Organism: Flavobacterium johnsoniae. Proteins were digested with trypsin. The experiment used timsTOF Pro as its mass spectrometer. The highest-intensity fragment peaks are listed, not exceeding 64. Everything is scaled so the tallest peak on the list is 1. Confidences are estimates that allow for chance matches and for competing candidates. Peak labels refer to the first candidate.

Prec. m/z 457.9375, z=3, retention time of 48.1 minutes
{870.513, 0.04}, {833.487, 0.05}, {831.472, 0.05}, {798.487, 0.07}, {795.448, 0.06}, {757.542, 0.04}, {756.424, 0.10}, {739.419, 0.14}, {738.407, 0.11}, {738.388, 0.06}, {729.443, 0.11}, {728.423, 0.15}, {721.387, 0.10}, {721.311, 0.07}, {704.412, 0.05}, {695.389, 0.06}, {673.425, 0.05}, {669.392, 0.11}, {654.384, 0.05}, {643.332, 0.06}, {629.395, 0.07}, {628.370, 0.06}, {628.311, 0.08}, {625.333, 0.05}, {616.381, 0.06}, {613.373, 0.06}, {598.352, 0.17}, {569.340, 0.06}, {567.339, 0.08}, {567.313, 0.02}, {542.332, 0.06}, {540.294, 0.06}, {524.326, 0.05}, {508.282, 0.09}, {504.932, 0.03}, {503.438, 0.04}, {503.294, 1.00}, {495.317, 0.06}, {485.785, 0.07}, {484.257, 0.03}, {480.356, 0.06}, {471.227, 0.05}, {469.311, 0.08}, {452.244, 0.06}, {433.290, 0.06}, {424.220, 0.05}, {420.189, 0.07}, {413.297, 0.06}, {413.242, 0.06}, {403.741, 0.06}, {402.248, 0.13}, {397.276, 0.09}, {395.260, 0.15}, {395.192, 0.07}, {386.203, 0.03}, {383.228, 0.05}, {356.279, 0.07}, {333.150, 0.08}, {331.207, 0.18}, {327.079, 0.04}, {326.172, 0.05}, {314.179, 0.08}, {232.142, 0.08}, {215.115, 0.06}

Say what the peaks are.
232.142 y2 +GR | 331.207 y3 +V | 402.248 y4 +A | 503.294 y5 +T | 616.381 y6 +I | 831.472 y9 +GAS | 598.352 b6 | 669.392 b7 +A | 756.424 b8 +S | 485.785 b10++ +IT | 215.115 y2-NH3 | 314.179 y3-NH3 | 395.260 b4-NH3 | 738.407 b8-H2O | 413.242 internal LGLE

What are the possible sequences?
KLGLEGASITAVGR [firm, 99%]

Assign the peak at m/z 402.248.
Ion: y4. m/z: 402.248. Corresponds to the last 4 residues (AVGR), charge 1+.

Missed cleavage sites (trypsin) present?
Missed cleavage count: 1; located after K1.